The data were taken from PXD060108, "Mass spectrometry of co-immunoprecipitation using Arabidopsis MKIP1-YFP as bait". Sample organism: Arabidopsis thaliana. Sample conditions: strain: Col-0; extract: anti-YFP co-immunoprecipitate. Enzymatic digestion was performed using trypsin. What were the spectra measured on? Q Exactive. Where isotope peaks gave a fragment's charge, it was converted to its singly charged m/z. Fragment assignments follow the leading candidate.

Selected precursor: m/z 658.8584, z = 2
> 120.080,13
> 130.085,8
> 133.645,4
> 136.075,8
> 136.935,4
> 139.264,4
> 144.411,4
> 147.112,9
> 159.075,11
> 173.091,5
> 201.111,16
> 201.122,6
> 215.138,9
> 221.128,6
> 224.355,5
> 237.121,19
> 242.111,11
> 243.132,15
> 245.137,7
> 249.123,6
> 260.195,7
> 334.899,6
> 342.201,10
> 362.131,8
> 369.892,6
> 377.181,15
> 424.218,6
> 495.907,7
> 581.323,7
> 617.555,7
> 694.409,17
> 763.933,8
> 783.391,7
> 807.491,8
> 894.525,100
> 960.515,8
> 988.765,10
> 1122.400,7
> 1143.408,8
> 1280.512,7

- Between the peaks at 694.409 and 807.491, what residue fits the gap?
  Measured gap 113.082 versus residue mass 113.084: a match to leucine or isoleucine (L/I).

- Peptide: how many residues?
  Residue count: 12.

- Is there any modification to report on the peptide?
  Nope.

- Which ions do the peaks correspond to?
  147.112 = y1 +K, 260.195 = y2 +I, 581.323 = y5 +SSF, 694.409 = y6 +L, 807.491 = y7 +L, 894.525 = y8 +S, 159.075 = b2 +SA, 130.085 = y1-NH3, 242.111 = b3-H2O, 173.091 = int. AT, 201.122 = int. SL, 120.080 = imm(F), 136.075 = imm(Y)

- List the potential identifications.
  SATYSLLSSFIK (99%)